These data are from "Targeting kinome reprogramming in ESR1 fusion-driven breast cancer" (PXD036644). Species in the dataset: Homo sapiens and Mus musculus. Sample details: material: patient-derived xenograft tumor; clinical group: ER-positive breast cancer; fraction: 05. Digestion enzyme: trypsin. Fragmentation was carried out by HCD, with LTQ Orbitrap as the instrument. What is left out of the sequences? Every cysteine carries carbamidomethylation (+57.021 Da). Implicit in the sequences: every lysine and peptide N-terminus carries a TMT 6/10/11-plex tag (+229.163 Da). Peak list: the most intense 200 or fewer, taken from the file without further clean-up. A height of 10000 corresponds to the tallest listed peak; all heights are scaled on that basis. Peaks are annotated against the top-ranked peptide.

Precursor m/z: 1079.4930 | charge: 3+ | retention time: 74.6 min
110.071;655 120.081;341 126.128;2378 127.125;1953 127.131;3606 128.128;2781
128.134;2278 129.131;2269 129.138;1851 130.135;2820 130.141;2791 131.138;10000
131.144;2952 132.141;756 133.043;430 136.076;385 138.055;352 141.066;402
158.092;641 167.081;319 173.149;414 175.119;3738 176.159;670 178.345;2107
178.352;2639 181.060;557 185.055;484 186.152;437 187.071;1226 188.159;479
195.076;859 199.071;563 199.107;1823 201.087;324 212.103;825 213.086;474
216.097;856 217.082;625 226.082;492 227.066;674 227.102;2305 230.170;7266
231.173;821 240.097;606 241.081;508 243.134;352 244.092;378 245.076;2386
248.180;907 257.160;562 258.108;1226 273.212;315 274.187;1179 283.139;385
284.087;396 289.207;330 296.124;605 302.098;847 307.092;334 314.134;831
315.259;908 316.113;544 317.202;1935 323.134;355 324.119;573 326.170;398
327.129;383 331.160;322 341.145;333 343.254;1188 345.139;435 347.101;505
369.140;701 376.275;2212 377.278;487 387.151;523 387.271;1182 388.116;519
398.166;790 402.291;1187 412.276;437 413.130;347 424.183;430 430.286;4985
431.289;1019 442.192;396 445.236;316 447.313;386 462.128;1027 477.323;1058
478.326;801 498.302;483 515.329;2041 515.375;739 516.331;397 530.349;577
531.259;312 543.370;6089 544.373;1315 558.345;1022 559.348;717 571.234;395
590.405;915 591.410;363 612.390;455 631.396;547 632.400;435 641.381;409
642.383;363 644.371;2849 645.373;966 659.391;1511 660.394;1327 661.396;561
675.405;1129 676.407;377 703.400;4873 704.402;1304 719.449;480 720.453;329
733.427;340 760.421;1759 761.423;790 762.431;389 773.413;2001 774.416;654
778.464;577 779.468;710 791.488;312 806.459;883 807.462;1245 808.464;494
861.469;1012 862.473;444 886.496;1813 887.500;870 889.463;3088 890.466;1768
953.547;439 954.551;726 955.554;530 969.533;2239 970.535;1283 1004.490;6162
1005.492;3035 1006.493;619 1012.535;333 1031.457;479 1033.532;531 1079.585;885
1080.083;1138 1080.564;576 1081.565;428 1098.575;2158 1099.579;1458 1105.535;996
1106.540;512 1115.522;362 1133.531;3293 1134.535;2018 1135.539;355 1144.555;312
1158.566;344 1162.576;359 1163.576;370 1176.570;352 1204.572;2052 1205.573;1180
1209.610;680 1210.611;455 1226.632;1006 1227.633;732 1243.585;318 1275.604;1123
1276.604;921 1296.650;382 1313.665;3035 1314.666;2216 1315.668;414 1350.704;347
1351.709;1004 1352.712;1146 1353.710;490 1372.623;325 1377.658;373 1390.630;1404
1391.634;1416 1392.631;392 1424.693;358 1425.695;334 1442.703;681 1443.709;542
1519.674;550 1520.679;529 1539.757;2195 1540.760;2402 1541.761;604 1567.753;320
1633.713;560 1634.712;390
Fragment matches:
y1 +R: 175.119
y2 +V: 274.187
y3 +L: 387.271
y4 +Q: 515.329
y5 +E: 644.371
y6 +E: 773.413
y7 +L: 886.496
y8 +M[Oxidation]: 1033.532
y9 +E: 1162.576
y11 +SQ: 1377.658
b1 +S: 317.202
b2 +L: 430.286
b3 +L: 543.370
b4 +C: 703.400
b5 +G: 760.421
b6 +E: 889.463
b7 +D: 1004.490
b8 +E: 1133.531
b9 +A: 1204.572
b10 +A: 1275.604
b11 +D: 1390.630
b12 +E: 1519.674
b13 +N: 1633.713
y1-NH3: 158.092
y2-NH3: 257.160
y4-NH3: 498.302
y8-CH4SO: 969.533
y9-CH4SO: 1098.575
y9-H2O: 1144.555
y10-CH4SO: 1226.632
y11-CH4SO: 1313.665
y12-CH4SO: 1442.703
y13-CH4SO: 1539.757
b2-H2O: 412.276
b8-H2O: 1115.522
b11-H2O: 1372.623
a1: 289.207
a2: 402.291
a3: 515.375
a4: 675.405
a6: 861.469
a8: 1105.535
a9: 1176.570
int. GE: 187.071
int. ES-H2O: 199.071
int. PE-CO: 199.107
int. EA: 201.087
int. NP: 212.103
int. SQ: 216.097
int. ES: 217.082
int. EN-H2O: 226.082
int. ED-H2O: 227.066
int. PE: 227.102
int. QE-H2O: 240.097
int. LE: 243.134
int. EN: 244.092
int. ED: 245.076
int. QE: 258.108
int. GED-H2O: 284.087
int. PES-H2O: 296.124
int. GED: 302.098
int. PES: 314.134
int. DEA: 316.113
int. ENP-H2O: 323.134
int. ESQ-H2O: 327.129
int. ENP: 341.145
int. ESQ: 345.139
int. CGE: 347.101
int. EEQ-H2O: 369.140
int. EEQ: 387.151
int. PESQ: 442.192
int. CGED: 462.128
int. PESQE: 571.234
immonium C(cam): 133.043
tag ion: 230.170
reporter: 126.128
reporter: 127.125
reporter: 127.131
reporter: 128.128
reporter: 128.134
reporter: 129.131
reporter: 129.138
reporter: 130.135
reporter: 130.141
reporter: 131.138
reporter: 131.144
reporter 13C: 132.141
tag ion 13C: 231.173
b2 13C: 431.289
y4 13C: 516.331
b3 13C: 544.373
y5 13C: 645.373
a4 13C: 676.407
b4 13C: 704.402
b5 13C: 761.423
b5 13C2: 762.431
y6 13C: 774.416
a6 13C: 862.473
y7 13C: 887.500
b6 13C: 890.466
y8-CH4SO 13C: 970.535
b7 13C: 1005.492
b7 13C2: 1006.493
y9-CH4SO 13C: 1099.579
a8 13C: 1106.540
b8 13C: 1134.535
b8 13C2: 1135.539
y9 13C: 1163.576
b9 13C: 1205.573
y10-CH4SO 13C: 1227.633
b10 13C: 1276.604
y11-CH4SO 13C: 1314.666
y11-CH4SO 13C2: 1315.668
b11 13C: 1391.634
b11 13C2: 1392.631
y12-CH4SO 13C: 1443.709
b12 13C: 1520.679
y13-CH4SO 13C: 1540.760
y13-CH4SO 13C2: 1541.761
b13 13C: 1634.712
Match: SLLCGEDEAADENPESQEM[Oxidation]LEEQLVR (prob. 99%)
PTMs: oxidation on M19
Chemical formula: C129[13C]4H215N34[15N]O54S2
Theoretical neutral mass: 3235.4700 Da
Mass error: -3.9 ppm
Backbone bonds with an ion: 23 of 25